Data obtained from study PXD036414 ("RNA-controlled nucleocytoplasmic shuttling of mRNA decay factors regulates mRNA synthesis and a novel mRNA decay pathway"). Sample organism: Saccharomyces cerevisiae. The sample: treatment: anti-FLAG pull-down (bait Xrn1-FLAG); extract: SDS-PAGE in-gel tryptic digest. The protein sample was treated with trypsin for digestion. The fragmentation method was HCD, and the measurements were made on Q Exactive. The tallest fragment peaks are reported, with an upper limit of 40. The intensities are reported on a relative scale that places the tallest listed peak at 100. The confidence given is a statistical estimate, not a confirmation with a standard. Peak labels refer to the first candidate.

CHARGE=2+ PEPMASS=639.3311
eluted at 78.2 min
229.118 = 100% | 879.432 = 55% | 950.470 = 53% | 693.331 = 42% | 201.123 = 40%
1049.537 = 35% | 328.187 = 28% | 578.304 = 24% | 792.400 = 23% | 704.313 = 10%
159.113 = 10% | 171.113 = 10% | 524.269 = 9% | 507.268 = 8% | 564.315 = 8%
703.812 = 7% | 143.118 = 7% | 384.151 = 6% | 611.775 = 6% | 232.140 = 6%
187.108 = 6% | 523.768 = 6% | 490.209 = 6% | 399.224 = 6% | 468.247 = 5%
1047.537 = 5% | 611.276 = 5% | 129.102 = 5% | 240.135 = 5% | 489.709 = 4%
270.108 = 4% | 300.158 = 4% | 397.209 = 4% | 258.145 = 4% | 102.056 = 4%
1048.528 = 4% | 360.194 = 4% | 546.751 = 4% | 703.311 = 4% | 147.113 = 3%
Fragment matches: E immonium (102.06), int(VA-CO) (143.12), int(SV-CO) (159.11), int(VA) (171.11), int(SV) (187.11), a2 (201.12), b2 (229.12), y2 (232.14), int(VAS-H2O) (240.14), int(VAS) (258.15), int(EVA) (300.16), b3 (328.19), b4 (399.22), b5-H2O (468.25), y4 (507.27), y5 (578.30), y6 (693.33), y7 (792.40), y8 (879.43), y9 (950.47), y10 (1049.54)
Best match: VEVASVDAFQGR 99%
Modified residues: none; Formula: C55H88N16O19; Calculated monoisotopic mass: 1276.6412 Da; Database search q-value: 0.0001; From protein: ATP-dependent helicase NAM7 (NAM7, P30771); Taxon: Saccharomyces cerevisiae; Neutral mass: 1276.648 Da